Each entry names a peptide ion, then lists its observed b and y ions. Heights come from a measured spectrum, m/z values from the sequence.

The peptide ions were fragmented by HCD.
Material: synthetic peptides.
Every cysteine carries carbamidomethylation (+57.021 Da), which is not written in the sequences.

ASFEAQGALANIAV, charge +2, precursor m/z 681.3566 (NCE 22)
- 1244.627 | 7 b13
- 1173.590 | 46 b12
- 1060.506 | 95 b11
- 946.463 | 23 b10
- 927.526 | 7 y10
- 875.426 | 22 b9
- 856.489 | 13 y9
- 762.342 | 40 b8
- 728.430 | 8 y8
- 691.305 | 9 b7
- 634.283 | 43 b6
- 600.372 | 29 y6
- 506.225 | 22 b5
- 487.287 | 18 y5
- 435.187 | 28 b4
- 189.123 | 100 y2
- 159.076 | 39 b2
- 118.086 | 13 y1

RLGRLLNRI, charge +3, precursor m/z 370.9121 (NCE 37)
- 823.526 | 3 b7
- 709.483 | 2 b6
- 628.414 | 13 y5
- 515.330 | 68 y4
- 483.315 | 4 b4
- 477.814 | 14 y8²⁺
- 421.272 | 100 y7²⁺
- 412.267 | 28 b7²⁺
- 402.246 | 91 y3
- 355.245 | 11 b6²⁺
- 327.214 | 40 b3
- 298.703 | 11 b5²⁺
- 288.203 | 7 y2
- 270.192 | 17 b2
- 242.161 | 38 b4²⁺
- 132.102 | 6 y1

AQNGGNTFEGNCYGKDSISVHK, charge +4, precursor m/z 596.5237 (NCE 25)
- 1006.960 | 1 y18²⁺
- 978.449 | 1 y17²⁺
- 921.428 | 6 y16²⁺
- 870.904 | 20 y15²⁺
- 797.370 | 100 y14²⁺
- 790.348 | 1 b8
- 785.415 | 1 y7
- 732.849 | 54 y13²⁺
- 728.664 | 16 y20³⁺
- 704.338 | 6 y12²⁺
- 690.650 | 4 y19³⁺
- 670.388 | 2 y6
- 647.316 | 6 y11²⁺
- 643.279 | 22 b7
- 614.621 | 3 y16³⁺
- 580.939 | 5 y15³⁺
- 567.301 | 3 y10²⁺
- 542.232 | 6 b6
- 531.916 | 3 y14³⁺
- 488.902 | 4 y13³⁺
- 485.769 | 2 y9²⁺
- 470.272 | 4 y4
- 469.894 | 2 y12³⁺
- 314.146 | 3 b3
- 284.172 | 1 y2
- 235.640 | 1 y4²⁺
- 200.103 | 21 b2
- 147.113 | 5 y1

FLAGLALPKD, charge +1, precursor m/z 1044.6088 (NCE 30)
- 784.456 | 6 y8
- 713.419 | 10 y7
- 686.424 | 24 b7
- 656.398 | 4 y6
- 573.340 | 100 b6
- 543.314 | 18 y5
- 502.302 | 29 b5
- 472.277 | 30 y4
- 389.218 | 22 b4
- 359.193 | 87 y3
- 332.197 | 16 b3
- 262.140 | 15 y2
- 261.160 | 10 b2

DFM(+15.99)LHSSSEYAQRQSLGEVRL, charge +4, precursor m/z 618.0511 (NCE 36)
- 905.458 | 35 y16²⁺
- 861.942 | 31 y15²⁺
- 818.426 | 31 y14²⁺
- 774.910 | 36 y13²⁺
- 773.452 | 13 y7
- 736.367 | 25 y19³⁺
- 710.389 | 100 y12²⁺
- 649.661 | 20 y17³⁺
- 628.857 | 95 y11²⁺
- 593.339 | 40 y10²⁺
- 573.336 | 91 y5
- 529.309 | 13 y9²⁺
- 410.138 | 19 b3
- 387.271 | 59 y3
- 288.203 | 16 y2
- 263.103 | 12 b2
- 132.102 | 57 y1

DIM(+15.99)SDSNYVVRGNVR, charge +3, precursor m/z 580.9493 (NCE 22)
- 756.865 | 100 y13²⁺
- 683.347 | 86 y12²⁺
- 639.831 | 17 y11²⁺
- 582.318 | 17 y10²⁺
- 578.213 | 1 b5
- 538.802 | 2 y9²⁺
- 481.780 | 1 y8²⁺
- 463.186 | 1 b4
- 400.248 | 1 y7²⁺
- 376.154 | 13 b3
- 350.714 | 1 y6²⁺
- 301.180 | 1 y5²⁺
- 229.118 | 19 b2
- 175.119 | 1 y1

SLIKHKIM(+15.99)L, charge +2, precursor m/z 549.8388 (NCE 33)
- 898.554 | 33 y7
- 820.540 | 29 b7
- 785.470 | 65 y6
- 707.456 | 21 b6
- 657.375 | 100 y5
- 579.361 | 6 b5
- 520.316 | 35 y4
- 506.323 | 9 y8²⁺
- 484.292 | 29 b8²⁺
- 449.781 | 43 y7²⁺
- 442.302 | 2 b4
- 410.774 | 18 b7²⁺
- 393.239 | 30 y6²⁺
- 392.221 | 14 y3
- 354.232 | 10 b6²⁺
- 329.191 | 5 y5²⁺
- 314.207 | 13 b3
- 279.137 | 45 y2
- 201.123 | 92 b2
- 132.102 | 6 y1

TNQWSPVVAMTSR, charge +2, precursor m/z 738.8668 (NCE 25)
- 1261.636 | 6 y11
- 1133.577 | 48 y10
- 947.498 | 96 y9
- 860.466 | 100 y8
- 664.345 | 13 y6
- 617.268 | 12 b5
- 565.276 | 20 y5
- 530.236 | 22 b4
- 494.239 | 10 y4
- 430.737 | 7 y8²⁺
- 363.199 | 10 y3
- 344.156 | 51 b3
- 216.098 | 26 b2
- 175.119 | 6 y1

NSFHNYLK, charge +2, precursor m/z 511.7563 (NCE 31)
- 908.462 | 19 y7
- 876.400 | 23 b7
- 821.430 | 66 y6
- 763.316 | 53 b6
- 674.362 | 100 y5
- 600.253 | 26 b5
- 537.303 | 49 y4
- 486.210 | 19 b4
- 454.735 | 65 y7²⁺
- 423.260 | 17 y3
- 411.219 | 49 y6²⁺
- 382.162 | 5 b6²⁺
- 349.151 | 17 b3
- 337.685 | 36 y5²⁺
- 260.197 | 21 y2
- 202.082 | 38 b2
- 147.113 | 80 y1

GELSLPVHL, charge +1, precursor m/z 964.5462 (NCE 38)
- 465.282 | 19 y4
- 387.187 | 10 b4
- 368.229 | 9 y3
- 300.155 | 13 b3
- 269.161 | 100 y2
- 187.071 | 20 b2